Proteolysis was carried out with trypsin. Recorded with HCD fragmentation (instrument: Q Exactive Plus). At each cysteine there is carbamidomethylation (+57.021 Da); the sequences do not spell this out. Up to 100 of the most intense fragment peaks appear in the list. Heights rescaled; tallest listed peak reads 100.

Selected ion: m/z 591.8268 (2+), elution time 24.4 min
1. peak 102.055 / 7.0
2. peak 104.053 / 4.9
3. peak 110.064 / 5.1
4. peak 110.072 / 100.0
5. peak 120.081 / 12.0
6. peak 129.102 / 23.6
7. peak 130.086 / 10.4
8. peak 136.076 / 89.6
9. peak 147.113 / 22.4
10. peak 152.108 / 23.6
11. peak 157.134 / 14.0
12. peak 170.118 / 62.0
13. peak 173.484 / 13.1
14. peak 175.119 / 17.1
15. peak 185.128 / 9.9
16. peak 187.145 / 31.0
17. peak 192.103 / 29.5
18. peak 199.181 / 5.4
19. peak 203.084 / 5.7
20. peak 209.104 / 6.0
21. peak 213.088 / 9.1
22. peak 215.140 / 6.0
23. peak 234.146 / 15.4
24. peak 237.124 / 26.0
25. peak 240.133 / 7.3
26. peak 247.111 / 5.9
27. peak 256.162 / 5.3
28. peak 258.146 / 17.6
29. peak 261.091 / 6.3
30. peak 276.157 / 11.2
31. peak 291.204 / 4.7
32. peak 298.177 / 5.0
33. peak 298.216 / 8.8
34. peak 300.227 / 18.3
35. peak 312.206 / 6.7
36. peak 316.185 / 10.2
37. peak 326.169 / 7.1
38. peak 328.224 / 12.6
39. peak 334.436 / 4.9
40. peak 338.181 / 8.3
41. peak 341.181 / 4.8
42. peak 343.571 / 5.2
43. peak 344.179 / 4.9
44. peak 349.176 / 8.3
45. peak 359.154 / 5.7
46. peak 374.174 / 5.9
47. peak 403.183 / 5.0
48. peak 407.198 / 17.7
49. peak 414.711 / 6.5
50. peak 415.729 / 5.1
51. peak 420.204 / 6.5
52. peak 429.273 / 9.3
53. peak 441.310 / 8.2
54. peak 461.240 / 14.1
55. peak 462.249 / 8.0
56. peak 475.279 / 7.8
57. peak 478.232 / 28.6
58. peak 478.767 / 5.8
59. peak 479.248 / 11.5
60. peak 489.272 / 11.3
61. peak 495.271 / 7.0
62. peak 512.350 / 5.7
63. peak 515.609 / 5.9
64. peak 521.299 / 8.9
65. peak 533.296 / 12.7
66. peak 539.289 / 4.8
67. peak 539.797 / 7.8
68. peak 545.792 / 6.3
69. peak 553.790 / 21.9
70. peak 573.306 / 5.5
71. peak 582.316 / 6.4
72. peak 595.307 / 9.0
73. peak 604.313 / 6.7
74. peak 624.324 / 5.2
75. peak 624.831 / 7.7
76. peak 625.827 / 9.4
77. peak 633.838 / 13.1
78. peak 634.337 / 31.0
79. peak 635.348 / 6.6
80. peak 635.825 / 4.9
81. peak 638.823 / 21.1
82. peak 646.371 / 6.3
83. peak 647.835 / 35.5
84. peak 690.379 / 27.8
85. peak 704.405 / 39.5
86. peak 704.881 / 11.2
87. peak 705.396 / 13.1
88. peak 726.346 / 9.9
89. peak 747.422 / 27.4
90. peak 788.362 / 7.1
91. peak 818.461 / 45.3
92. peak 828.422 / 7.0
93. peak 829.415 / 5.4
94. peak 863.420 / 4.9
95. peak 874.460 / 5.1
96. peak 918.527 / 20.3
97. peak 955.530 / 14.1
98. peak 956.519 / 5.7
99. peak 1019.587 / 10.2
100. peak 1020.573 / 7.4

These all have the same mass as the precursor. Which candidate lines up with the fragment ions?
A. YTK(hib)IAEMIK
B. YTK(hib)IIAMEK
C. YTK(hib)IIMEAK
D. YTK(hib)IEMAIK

Answer: B
How many b and y ions match? 5 for A, 8 for B, 6 for C and 5 for D.

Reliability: fairly confident
Identified fragments: y1 = 147.113, y2 = 276.157, y3 = 407.198, y4 = 478.232, y6 = 704.405, y7 = 918.527, y8 = 1019.587, b3 = 479.248, y1-H2O = 129.102, y1-NH3 = 130.086, y2-H2O = 258.146, y5-H2O = 573.306, b2-H2O = 247.111, b3-H2O = 461.240, a2 = 237.124, internal IIA = 298.216, internal TK(hib)I = 429.273, internal K(hib)II = 441.310, internal K(hib)IIA = 512.350, imm E = 102.055, imm M = 104.053, imm Y = 136.076